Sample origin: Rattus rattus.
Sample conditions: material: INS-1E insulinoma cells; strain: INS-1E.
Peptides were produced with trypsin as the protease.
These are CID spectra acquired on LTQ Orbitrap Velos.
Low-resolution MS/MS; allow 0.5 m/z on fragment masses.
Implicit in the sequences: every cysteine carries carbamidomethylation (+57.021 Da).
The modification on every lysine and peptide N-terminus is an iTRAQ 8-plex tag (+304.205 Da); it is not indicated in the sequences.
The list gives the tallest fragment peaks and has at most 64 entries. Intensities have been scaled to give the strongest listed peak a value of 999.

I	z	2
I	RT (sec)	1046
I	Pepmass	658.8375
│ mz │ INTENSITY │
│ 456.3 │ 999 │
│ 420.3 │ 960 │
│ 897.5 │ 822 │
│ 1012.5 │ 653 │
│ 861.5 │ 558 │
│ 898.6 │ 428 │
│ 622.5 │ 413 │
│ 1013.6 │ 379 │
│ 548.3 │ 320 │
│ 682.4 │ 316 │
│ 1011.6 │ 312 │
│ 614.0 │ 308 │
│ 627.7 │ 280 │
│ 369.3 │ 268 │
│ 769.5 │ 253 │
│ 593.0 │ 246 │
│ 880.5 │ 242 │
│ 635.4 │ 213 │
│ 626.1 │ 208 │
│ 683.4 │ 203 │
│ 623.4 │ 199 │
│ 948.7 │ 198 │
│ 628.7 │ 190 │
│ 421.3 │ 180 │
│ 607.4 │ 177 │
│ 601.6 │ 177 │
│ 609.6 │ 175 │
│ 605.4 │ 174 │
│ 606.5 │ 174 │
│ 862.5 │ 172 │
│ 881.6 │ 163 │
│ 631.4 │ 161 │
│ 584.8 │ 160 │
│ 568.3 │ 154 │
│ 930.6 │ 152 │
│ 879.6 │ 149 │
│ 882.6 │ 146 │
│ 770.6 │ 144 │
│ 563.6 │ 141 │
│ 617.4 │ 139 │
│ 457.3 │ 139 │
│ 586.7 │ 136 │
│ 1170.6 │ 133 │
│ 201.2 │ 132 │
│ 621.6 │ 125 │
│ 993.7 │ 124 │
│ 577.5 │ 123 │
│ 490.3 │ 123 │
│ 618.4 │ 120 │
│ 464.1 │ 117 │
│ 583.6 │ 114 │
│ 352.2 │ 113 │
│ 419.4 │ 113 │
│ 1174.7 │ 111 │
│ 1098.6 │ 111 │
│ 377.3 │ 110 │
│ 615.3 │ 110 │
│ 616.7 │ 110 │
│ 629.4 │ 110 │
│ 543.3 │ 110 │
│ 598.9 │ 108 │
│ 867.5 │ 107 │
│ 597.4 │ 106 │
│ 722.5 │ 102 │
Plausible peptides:
- DQSPESPPR (fairly confident, 95%)
Elemental formula: C48[13C]7H89N16[15N]O20
Matched intensity: 47%
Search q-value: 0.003
Precursor neutral mass: 1315.660 Da
Order not fixed by the main ion series: P4-E5, P7-R9
Ions assigned: [(369.3, "y3"), (456.3, "y4"), (682.4, "y6"), (769.5, "y7"), (897.5, "y8"), (420.3, "b1"), (548.3, "b2"), (635.4, "b3"), (861.5, "b5"), (948.7, "b6"), (880.5, "y8-NH3"), (617.4, "b3-H2O"), (930.6, "b6-H2O"), (607.4, "a3"), (421.3, "b1 13C"), (457.3, "y4 13C"), (770.6, "y7 13C"), (862.5, "b5 13C"), (881.6, "y8-NH3 13C"), (898.6, "y8 13C")]